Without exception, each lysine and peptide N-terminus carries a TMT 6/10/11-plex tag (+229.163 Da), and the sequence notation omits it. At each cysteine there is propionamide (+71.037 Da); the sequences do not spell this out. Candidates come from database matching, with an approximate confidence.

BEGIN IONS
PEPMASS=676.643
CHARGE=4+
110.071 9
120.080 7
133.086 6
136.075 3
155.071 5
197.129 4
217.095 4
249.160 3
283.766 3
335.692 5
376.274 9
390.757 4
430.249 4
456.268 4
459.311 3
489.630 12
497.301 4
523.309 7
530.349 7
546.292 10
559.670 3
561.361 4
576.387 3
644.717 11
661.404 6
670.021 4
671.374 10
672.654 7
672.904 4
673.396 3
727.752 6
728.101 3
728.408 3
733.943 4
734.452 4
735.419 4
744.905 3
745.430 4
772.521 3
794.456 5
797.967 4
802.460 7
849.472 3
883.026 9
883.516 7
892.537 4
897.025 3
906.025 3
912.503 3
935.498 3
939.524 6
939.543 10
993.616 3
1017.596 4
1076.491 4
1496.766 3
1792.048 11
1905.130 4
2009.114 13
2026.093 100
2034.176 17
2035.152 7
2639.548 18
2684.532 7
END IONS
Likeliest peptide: FIAPSGHGLKPLDIEFM(+15.99)K - 0.99
Modified residues: oxidation on M17
Chemical formula: C118[13C]12H206N25[15N]3O31S
Calculated monoisotopic mass: 2702.5438 Da
Intensity explained: 31%
Protein's organism: Mus musculus
Order taken from the database: F1-A3, P4-S5, G8-L9, P11-L12
Fragment ions:
- 110.071: imm. H
- 120.080: imm. F
- 335.692: y3^2+
- 376.274: y1
- 459.311: y2-CH4SO
- 489.630: b10^3+
- 523.309: y2
- 559.670: b12^3+
- 561.361: b3
- 727.752: b16^3+
- 733.943: b10^2+
- 735.419: y4-CH4SO
- 745.430: b5
- 797.967: y9^2+
- 802.460: b6
- 883.026: y11^2+
- 912.503: y5
- 939.524: b7
- 1017.596: b15^2+
- 1792.048: b13
- 1905.130: b14
- 2034.176: b15

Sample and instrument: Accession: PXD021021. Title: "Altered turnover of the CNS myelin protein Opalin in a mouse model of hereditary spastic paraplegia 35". Sampled organism(s): Mus musculus. Conditions of this sample: material: brain myelin; mixed conditions: wild type and FA2H knockout at 6, 13 and 17 months. The protein sample was treated with trypsin for digestion. The measurements were made on LTQ Orbitrap Velos. The software merged each recognised isotope cluster into one peak at charge 1.